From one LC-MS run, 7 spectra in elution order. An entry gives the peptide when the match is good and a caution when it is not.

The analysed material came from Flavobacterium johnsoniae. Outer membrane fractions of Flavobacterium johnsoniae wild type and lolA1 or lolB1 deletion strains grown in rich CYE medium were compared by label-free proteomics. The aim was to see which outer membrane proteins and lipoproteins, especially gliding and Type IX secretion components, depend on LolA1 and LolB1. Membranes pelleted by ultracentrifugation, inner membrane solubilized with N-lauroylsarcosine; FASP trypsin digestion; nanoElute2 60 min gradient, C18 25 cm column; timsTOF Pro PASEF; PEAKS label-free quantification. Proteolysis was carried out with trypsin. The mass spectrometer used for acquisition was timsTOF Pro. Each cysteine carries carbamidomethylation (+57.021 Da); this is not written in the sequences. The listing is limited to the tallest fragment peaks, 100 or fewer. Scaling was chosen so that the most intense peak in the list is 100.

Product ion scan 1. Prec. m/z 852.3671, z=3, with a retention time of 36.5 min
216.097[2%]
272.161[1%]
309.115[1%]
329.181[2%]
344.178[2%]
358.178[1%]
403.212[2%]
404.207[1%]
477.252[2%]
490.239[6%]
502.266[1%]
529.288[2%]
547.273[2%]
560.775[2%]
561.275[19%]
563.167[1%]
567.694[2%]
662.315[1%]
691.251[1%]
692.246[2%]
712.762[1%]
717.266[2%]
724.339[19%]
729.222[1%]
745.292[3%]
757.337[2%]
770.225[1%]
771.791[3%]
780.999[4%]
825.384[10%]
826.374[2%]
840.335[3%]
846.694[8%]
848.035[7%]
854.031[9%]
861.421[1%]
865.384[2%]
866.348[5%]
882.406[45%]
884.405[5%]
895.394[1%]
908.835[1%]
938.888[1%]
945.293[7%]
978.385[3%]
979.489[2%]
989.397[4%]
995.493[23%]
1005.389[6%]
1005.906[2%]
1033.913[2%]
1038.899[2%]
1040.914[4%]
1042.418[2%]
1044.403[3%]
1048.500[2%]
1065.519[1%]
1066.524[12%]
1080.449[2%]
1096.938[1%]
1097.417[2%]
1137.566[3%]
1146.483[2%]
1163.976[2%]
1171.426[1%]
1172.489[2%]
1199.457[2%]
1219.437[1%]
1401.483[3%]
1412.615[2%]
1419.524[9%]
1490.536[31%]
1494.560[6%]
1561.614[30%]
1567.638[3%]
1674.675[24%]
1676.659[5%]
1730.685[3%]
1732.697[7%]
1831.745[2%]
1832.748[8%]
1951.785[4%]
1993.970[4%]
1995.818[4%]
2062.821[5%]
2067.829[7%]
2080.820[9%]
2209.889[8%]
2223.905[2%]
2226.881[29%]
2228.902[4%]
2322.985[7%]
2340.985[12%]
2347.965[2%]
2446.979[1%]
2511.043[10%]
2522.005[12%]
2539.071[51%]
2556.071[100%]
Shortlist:
1. TNIFADDNVSSSNAALGTYASNNR and an iron(III) ion in place of three protons (+52.911 Da), position not fixed by the fragments (fairly high, 90%)
Peak identities: {"216.097": "b2", "272.161": "LGT internal", "329.181": "b3", "403.212": "y3", "490.239": "y4", "560.775": "y11-NH3 2+", "561.275": "y5", "662.315": "b6", "724.339": "y6", "825.384": "y7", "846.694": "p-NH3 3+", "865.384": "y8-NH3", "882.406": "y8", "995.493": "y9", "1066.524": "y10", "1137.566": "y11", "1401.483": "b13-NH3", "1730.685": "b17", "1831.745": "b18", "2062.821": "y20-NH3", "2209.889": "y21-NH3", "2226.881": "y21"}

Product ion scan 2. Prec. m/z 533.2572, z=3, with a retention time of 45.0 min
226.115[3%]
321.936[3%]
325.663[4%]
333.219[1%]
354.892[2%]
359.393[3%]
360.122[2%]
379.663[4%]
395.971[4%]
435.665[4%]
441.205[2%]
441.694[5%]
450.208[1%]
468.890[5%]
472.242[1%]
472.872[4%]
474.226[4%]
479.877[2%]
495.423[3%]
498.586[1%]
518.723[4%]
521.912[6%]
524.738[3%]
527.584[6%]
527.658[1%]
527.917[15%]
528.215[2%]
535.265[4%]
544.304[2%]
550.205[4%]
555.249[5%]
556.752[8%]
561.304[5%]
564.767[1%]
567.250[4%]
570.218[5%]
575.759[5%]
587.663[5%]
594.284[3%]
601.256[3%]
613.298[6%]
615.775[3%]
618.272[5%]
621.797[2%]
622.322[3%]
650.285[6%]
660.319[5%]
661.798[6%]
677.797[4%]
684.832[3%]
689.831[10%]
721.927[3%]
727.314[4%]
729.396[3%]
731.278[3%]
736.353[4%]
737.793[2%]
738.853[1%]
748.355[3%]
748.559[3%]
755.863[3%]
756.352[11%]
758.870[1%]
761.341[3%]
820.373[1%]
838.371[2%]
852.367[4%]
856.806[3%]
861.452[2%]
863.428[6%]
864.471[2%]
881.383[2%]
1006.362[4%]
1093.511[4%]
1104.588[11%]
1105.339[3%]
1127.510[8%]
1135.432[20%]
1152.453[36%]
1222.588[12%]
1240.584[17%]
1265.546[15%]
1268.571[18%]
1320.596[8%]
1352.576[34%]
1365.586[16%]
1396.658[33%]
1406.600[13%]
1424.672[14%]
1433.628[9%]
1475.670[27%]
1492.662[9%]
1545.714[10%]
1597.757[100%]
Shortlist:
1. SNGVILDNWDLSVK plus a calcium ion in place of two protons (+37.947 Da), site not determined (fairly high, 90%)
Peak identities: {"333.219": "y3", "527.584": "p-NH3 3+", "544.304": "y5-NH3", "555.249": "y9-H2O 2+", "689.831": "y12-H2O 2+", "729.396": "y6-H2O", "755.863": "y13 2+", "861.452": "y7", "1127.510": "y9", "1135.432": "b10-NH3", "1152.453": "b10", "1222.588": "y10-H2O", "1240.584": "y10", "1265.546": "b11", "1352.576": "b12", "1396.658": "y12", "1433.628": "b13-H2O", "1597.757": "p"}

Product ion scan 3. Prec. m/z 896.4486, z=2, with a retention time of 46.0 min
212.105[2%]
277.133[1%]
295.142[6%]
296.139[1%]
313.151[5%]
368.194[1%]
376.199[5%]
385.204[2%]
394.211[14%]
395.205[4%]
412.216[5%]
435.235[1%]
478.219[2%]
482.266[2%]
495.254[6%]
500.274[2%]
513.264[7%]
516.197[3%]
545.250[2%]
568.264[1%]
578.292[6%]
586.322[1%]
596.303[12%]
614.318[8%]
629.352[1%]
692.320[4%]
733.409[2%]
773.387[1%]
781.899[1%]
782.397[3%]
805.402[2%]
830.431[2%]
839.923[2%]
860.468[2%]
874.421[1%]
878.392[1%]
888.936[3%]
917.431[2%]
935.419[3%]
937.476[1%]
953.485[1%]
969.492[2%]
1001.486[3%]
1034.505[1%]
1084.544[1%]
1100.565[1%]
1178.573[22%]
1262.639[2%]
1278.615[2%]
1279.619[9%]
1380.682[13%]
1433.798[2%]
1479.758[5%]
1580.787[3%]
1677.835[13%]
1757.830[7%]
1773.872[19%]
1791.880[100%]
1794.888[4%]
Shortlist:
1. NPTVTTPEFLFTN(-nh3)AEK (medium, 70%)
2. another sequence or form (very low, 30%)
Peak identities: {"212.105": "b2", "295.142": "b3-H2O", "313.151": "b3", "394.211": "b4-H2O", "412.216": "b4", "495.254": "b5-H2O", "500.274": "PTVTT internal", "513.264": "b5", "545.250": "y5", "586.322": "a6", "596.303": "b6-H2O", "614.318": "b6", "692.320": "y6", "781.899": "y14-H2O 2+", "782.397": "y14-NH3 2+", "805.402": "y7", "830.431": "y15-H2O 2+", "1100.565": "b10", "1178.573": "y10", "1279.619": "y11", "1380.682": "y12", "1479.758": "y13", "1580.787": "y14", "1677.835": "y15", "1791.880": "p"}

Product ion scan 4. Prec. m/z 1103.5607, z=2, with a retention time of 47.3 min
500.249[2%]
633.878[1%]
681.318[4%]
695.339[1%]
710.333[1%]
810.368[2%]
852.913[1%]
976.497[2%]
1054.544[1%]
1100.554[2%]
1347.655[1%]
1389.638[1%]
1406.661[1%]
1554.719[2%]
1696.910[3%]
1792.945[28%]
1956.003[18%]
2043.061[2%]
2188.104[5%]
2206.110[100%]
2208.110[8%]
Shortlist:
1. YSYPGIEQTLN(-nh3)AANLEAAVAK (very low, 15%)
2. YSYPGIEQTLNAAN(-nh3)LEAAVAK (very low, 15%)
3. another sequence or form (medium, 70%)
Peak identities for the leading candidate: {"681.318": "b6", "810.368": "b7", "1054.544": "y11", "1792.945": "y18", "1956.003": "y19", "2043.061": "y20", "2206.110": "p"}

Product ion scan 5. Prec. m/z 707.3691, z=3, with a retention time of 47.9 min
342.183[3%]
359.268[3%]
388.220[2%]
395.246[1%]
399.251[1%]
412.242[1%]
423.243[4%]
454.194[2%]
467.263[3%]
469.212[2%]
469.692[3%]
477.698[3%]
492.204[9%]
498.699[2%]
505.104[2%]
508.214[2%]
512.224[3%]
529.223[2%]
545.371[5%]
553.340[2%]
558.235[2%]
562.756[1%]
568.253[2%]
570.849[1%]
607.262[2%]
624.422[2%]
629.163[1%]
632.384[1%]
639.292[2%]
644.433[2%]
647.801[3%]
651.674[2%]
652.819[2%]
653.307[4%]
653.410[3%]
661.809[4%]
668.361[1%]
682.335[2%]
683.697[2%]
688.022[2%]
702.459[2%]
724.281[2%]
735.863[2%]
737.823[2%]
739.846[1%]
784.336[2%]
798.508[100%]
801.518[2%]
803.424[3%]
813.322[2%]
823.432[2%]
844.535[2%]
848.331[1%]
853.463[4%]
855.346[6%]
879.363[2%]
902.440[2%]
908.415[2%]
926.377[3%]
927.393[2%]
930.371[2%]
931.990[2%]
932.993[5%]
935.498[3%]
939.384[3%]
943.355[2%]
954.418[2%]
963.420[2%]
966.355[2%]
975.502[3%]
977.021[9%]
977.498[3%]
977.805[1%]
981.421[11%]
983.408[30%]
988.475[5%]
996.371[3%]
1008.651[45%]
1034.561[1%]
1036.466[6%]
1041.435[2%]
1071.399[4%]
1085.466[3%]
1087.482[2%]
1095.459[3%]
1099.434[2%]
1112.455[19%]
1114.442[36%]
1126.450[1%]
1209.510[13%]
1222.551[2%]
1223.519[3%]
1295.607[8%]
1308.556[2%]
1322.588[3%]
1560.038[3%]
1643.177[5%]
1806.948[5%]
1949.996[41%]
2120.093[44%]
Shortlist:
1. AVSGTVSDNAGMPLPGVSVLVK with a sodium ion in place of a proton (+21.982 Da) (unlocalised) (low, 40%)
2. another sequence or form (low, 60%)
Peak identities: {"342.183": "MPL internal", "359.268": "y3", "545.371": "y5", "644.433": "y6", "683.697": "y21 3+", "798.508": "y8", "803.424": "y16 2+", "931.990": "y19 2+", "963.420": "b11-H2O", "975.502": "y20 2+", "981.421": "b11", "1008.651": "y10", "1095.459": "b12-NH3", "1112.455": "b12", "1209.510": "b13", "1322.588": "b14", "1949.996": "y20", "2120.093": "p"}

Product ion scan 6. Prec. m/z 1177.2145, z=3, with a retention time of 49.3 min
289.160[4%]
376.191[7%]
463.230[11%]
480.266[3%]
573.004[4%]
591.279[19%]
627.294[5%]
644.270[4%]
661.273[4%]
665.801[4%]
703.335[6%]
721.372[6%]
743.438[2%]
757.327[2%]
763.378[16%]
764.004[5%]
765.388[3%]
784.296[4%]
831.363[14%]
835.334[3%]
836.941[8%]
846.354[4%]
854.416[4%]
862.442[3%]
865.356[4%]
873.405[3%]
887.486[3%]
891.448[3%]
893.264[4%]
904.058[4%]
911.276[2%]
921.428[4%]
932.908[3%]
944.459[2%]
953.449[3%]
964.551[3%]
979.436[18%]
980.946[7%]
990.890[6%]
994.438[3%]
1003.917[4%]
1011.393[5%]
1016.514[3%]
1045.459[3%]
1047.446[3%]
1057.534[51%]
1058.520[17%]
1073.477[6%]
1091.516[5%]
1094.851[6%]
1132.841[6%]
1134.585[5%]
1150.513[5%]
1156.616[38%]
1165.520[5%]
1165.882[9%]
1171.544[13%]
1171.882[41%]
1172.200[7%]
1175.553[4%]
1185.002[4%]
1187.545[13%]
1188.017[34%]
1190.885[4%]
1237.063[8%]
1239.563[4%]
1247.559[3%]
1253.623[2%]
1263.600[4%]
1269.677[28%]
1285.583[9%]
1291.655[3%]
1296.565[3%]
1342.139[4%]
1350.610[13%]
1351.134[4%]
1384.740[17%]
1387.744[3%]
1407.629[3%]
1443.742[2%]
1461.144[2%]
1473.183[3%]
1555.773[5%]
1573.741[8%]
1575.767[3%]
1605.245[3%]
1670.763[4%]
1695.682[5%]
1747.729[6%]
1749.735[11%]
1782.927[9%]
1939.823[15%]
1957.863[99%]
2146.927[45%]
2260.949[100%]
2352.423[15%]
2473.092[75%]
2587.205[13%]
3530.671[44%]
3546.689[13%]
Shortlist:
1. AIGQSNEMLIVIDGMPINNGNN(-nh3)TNDGTTAQSSGGR (very low, 10%)
2. AIGQSNEMLIVIDGMPIN(-nh3)NGNNTNDGTTAQSSGGR (very low, 10%)
3. AIGQSNEMLIVIDGMPINN(-nh3)GNNTNDGTTAQSSGGR (very low, 10%)
4. AIGQSNEMLIVIDGMPINNGN(-nh3)NTNDGTTAQSSGGR (very low, 10%)
5. another sequence or form (low, 60%)
Peak identities for the leading candidate: {"289.160": "y3", "376.191": "y4", "463.230": "y5", "591.279": "y6", "763.378": "y8", "831.363": "b8", "865.356": "y18-H2O 2+", "921.428": "y10", "944.459": "b9", "979.436": "y20 2+", "1057.534": "b10", "1073.477": "y22 2+", "1150.513": "y12", "1156.616": "b11", "1171.544": "p-NH3 3+", "1171.882": "p-NH3 3+ isotope", "1237.063": "y25 2+", "1269.677": "b12", "1384.740": "b13", "1555.773": "b15-NH3", "1747.729": "y18", "1782.927": "b17", "1939.823": "y20-H2O", "1957.863": "y20", "2260.949": "y23", "2473.092": "y25"}

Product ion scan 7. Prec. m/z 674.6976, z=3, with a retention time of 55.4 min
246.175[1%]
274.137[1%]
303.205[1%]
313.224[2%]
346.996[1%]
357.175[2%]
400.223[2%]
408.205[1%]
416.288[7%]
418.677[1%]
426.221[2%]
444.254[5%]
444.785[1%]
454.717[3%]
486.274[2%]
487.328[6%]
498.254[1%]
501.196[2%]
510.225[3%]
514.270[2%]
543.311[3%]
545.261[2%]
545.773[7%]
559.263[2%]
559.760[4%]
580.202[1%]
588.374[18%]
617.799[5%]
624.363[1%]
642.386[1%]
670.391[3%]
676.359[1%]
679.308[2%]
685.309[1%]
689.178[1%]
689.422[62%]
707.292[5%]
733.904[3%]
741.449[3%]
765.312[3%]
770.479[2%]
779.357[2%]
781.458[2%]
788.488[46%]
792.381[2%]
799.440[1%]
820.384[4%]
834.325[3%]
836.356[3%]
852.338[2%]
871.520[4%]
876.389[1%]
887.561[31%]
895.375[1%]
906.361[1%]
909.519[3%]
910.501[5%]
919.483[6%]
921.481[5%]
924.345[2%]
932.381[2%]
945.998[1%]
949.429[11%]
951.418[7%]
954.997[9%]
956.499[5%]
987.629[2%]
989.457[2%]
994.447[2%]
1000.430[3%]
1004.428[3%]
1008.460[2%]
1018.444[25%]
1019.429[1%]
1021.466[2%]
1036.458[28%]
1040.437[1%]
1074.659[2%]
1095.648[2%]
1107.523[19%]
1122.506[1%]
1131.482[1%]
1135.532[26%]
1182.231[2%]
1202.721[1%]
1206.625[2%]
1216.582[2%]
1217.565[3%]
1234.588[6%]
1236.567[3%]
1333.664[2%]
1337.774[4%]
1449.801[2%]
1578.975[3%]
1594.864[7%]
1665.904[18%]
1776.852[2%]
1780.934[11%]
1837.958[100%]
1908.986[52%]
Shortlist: unidentified